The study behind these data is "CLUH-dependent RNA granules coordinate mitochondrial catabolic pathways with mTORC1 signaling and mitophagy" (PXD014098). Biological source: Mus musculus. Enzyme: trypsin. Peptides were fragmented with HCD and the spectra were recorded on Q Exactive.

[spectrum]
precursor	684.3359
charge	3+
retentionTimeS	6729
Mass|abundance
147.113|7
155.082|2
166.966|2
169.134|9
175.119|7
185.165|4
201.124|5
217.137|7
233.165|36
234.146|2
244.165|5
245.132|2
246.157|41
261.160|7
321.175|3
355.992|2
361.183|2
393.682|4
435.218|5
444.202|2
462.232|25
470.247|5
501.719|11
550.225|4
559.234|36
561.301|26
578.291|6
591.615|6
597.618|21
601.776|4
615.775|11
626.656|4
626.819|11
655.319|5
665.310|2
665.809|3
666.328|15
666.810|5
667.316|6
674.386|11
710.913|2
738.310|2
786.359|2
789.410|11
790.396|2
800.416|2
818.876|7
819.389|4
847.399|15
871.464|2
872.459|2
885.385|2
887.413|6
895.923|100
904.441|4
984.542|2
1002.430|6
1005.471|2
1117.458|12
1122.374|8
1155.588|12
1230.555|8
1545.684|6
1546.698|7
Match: FLPGGARSEMTDDLVTDAR
Estimated confidence: secure
Alternative assignments: none
Mods: none; Error: +3.4 ppm; Species: Mus musculus; Neutral mass: 2049.986 Da; Residues the ladder does not order: F1-L2, G5-T11
Ions assigned: 175.12 -> y1 | 246.16 -> y2 | 361.18 -> y3 | 462.23 -> y4 | 561.30 -> y5 | 674.39 -> y6 | 789.41 -> y7 | 904.44 -> y8 | 818.88 -> y15++ | 847.40 -> y16++ | 895.92 -> y17++ | 597.62 -> y17+++ | 261.16 -> b2 | 887.41 -> y8-NH3 | 233.17 -> a2 | 155.08 -> int PG | 201.12 -> int VT